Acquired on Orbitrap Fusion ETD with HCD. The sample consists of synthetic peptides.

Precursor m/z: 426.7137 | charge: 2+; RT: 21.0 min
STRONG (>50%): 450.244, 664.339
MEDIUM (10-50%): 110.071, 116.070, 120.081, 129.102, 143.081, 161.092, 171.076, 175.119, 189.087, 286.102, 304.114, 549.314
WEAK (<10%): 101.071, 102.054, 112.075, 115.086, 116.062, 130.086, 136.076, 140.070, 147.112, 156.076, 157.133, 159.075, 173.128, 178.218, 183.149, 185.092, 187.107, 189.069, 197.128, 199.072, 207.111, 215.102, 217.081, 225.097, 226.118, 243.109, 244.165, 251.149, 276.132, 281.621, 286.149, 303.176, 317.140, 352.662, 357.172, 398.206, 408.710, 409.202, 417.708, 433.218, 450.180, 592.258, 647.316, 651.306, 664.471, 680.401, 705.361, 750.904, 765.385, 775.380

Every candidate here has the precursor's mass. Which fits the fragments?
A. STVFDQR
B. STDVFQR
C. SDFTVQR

Candidate B. Matched b and y ions stand at 5 for A, 8 for B and 3 for C.

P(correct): 0.99
Annotated peaks: imm(Q) = 101.071, imm(F) = 120.081, a2 = 161.092, b2-H2O = 171.076, y1 = 175.119, DV-CO internal = 187.107, b2 = 189.087, TD-H2O internal = 199.072, DV internal = 215.102, TD internal = 217.081, FQ internal = 276.132, b3-H2O = 286.102, y2-NH3 = 286.149, y2 = 303.176, b3 = 304.114, precursor-H2O²⁺ = 417.708, y3-NH3 = 433.218, y3 = 450.244, y4 = 549.314, y5-NH3 = 647.316, y5 = 664.339, y6 = 765.385